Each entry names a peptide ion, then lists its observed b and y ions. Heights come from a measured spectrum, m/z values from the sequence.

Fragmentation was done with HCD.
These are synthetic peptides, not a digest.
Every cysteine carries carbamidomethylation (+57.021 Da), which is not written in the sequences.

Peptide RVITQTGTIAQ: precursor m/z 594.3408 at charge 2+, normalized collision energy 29
(147.076, 90) y1
(218.114, 100) y2
(256.177, 2) b2
(331.198, 6) y3
(350.211, 4) b6^2
(369.261, 11) b3
(378.722, 2) b7^2
(429.246, 19) b8^2
(432.245, 1) y4
(470.309, 4) b4
(485.788, 3) b9^2
(489.267, 1) y5
(521.306, 3) b10^2
(590.314, 2) y6
(598.367, 12) b5
(699.415, 7) b6
(756.436, 7) b7
(857.484, 38) b8
(970.568, 51) b9
(1041.605, 42) b10

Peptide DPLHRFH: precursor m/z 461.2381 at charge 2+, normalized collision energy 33
(156.077, 73) y1
(213.087, 24) b2
(298.656, 20) y4^2
(303.145, 9) y2
(326.171, 4) b3
(355.198, 19) y5^2
(403.725, 58) y6^2
(459.246, 47) y3
(596.305, 100) y4
(619.331, 5) b5
(709.389, 48) y5

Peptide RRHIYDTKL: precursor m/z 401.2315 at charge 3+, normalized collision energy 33
(132.102, 11) y1
(225.638, 5) b3^2
(260.197, 2) y2
(282.180, 4) b4^2
(313.210, 3) b2
(361.245, 2) y3
(363.712, 5) b5^2
(421.225, 100) b6^2
(471.749, 7) b7^2
(535.796, 11) b8^2

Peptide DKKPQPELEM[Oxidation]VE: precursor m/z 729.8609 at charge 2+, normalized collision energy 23
(148.060, 6) y1
(244.129, 23) b2
(247.129, 19) y2
(372.224, 23) b3
(394.164, 14) y3
(469.277, 1) b4
(523.207, 6) y4
(533.282, 5) b9^2
(597.336, 41) b5
(606.800, 72) b10^2
(636.291, 5) y5
(656.334, 100) b11^2
(672.347, 34) y11^2
(823.431, 7) b7
(862.386, 38) y7
(936.515, 12) b8
(1065.557, 16) b9
(1087.498, 24) y9
(1212.593, 10) b10
(1215.593, 9) y10
(1311.661, 1) b11

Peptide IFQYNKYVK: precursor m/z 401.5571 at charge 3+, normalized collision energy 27
(147.113, 28) y1
(246.181, 9) y2
(261.160, 6) b2
(407.727, 6) y6^2
(409.245, 11) y3
(471.756, 19) y7^2
(537.340, 4) y4
(545.290, 100) y8^2
(651.382, 11) y5
(814.446, 59) y6
(942.504, 5) y7

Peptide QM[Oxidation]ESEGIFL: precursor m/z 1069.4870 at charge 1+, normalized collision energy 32
(276.101, 100) b2
(279.170, 53) y2
(405.144, 63) b3
(492.176, 30) b4
(621.218, 26) b5
(678.240, 56) b6
(791.324, 35) b7